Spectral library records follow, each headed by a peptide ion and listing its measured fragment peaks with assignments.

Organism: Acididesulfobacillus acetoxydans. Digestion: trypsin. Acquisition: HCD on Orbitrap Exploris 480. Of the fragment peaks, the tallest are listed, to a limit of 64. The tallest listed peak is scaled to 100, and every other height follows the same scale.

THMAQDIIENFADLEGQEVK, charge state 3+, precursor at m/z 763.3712
'101.072': 6 imm Q
'102.056': 15 imm E
'110.072': 11 imm H
'120.081': 60 imm F
'129.103': 16 y1-H2O
'130.087': 7 y1-NH3
'136.077': 13
'147.114': 13 y1
'175.121': 6
'201.125': 11 internal-DI-CO
'215.141': 7
'226.084': 9
'229.121': 11 internal-DI
'234.125': 9 internal-NF-CO
'239.115': 18 b2
'243.136': 12 y4-H2O++
'244.095': 12 internal-QD
'246.183': 6 y2
'262.121': 7 internal-NF
'315.133': 7 internal-AQD
'342.644': 9 b6++
'357.179': 10 internal-QDI
'370.157': 13 b3
'375.228': 8 y3
'385.189': 10
'399.184': 14 b7++
'417.180': 7
'441.197': 9 b4
'455.726': 9 b8++
'520.248': 8 b9++
'560.306': 41 y5
'569.253': 12 b5
'630.396': 9
'650.808': 15 b11++
'672.308': 7
'677.846': 7
'678.095': 8
'678.335': 6
'684.280': 63 b6
'689.349': 36 y6
'693.346': 22
'746.390': 7
'747.383': 7
'750.864': 6
'769.370': 12 a7
'780.349': 7 b7-NH3
'797.365': 100 b7
'802.435': 25 y7
'862.475': 10
'903.460': 10
'910.456': 45 b8
'917.464': 60 y8
'923.940': 8
'988.498': 64 y9
'1039.489': 28 b9
'1040.036': 8
'1135.565': 14 y10
'1153.541': 24 b10
'1232.584': 11 y11-NH3
'1249.619': 17 y11
'1361.649': 7 y12-NH3
'1362.631': 6
'1378.660': 12 y12
'1379.683': 10
Conf.: high, 99%

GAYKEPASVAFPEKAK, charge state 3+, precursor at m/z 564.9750
'101.072': 3 a2
'120.081': 30 imm F
'129.067': 2 b2
'129.103': 19 y1-H2O
'130.088': 3 y1-NH3
'136.077': 4 imm Y
'143.119': 3
'147.114': 6 y1
'171.114': 4
'187.146': 3
'191.120': 2
'211.146': 2
'213.089': 4
'218.151': 3 y2
'226.157': 5
'227.105': 2
'233.166': 46
'240.136': 2
'261.161': 14
'286.674': 6 y5++
'341.185': 4
'346.246': 3 y3
'355.203': 5
'360.212': 3 y6++
'410.154': 2
'426.251': 8
'435.261': 100
'475.290': 2 y4
'480.229': 2
'508.271': 5
'508.795': 23
'529.338': 16
'549.267': 5 b5
'550.285': 2
'551.314': 3
'556.307': 3
'556.816': 2
'572.344': 30 y5
'588.316': 3
'589.311': 2
'633.344': 2
'652.377': 3
'657.434': 13
'662.322': 3
'698.392': 2
'717.356': 4 b7
'718.370': 3
'719.412': 11 y6
'723.403': 7
'734.295': 2
'741.414': 2
'772.462': 9
'773.453': 2
'775.400': 3
'786.384': 8 b8-H2O
'790.449': 13 y7
'804.392': 15 b8
'851.507': 2
'860.456': 5
'869.515': 71
'903.457': 5 b9
'914.480': 2
'974.498': 5 b10
'1016.583': 3
Conf.: high, 99%

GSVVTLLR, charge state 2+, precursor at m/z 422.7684
'101.072': 2
'113.072': 2
'117.066': 6 a2
'120.082': 2
'127.051': 2 b2-H2O
'129.103': 3
'131.082': 2
'145.061': 7 b2
'158.093': 3 y1-NH3
'159.077': 2
'159.114': 4
'171.150': 11 internal-VV-CO
'173.130': 6 internal-VT-CO
'175.120': 15 y1
'185.166': 3
'198.125': 4
'199.145': 4 internal-VV
'201.125': 4 internal-VT
'216.136': 2 a3
'226.120': 37 b3-H2O
'226.147': 2
'244.131': 13 b3
'255.148': 3
'271.179': 4 y2-NH3
'272.174': 6
'288.205': 6 y2
'296.199': 2
'297.194': 2
'315.207': 2 a4
'341.735': 3 y6-H2O++
'343.198': 2 b4
'360.202': 2
'369.227': 2
'371.241': 4
'374.201': 7
'384.262': 2 y3-NH3
'401.291': 14 y3
'413.764': 4 p-H2O++
'415.737': 2
'416.746': 4
'430.742': 6
'439.258': 4
'458.314': 2
'472.291': 15
'483.272': 3
'484.255': 2
'485.317': 2 y4-NH3
'487.302': 2
'494.771': 5
'502.267': 2
'502.337': 100 y4
'516.296': 3
'543.774': 4
'552.286': 21
'557.389': 2
'573.320': 9
'583.394': 5 y5-H2O
'584.381': 2 y5-NH3
'601.406': 97 y5
'631.369': 3
'658.392': 2
'686.408': 2
'700.482': 16 y6
'710.369': 2
Conf.: high, 99%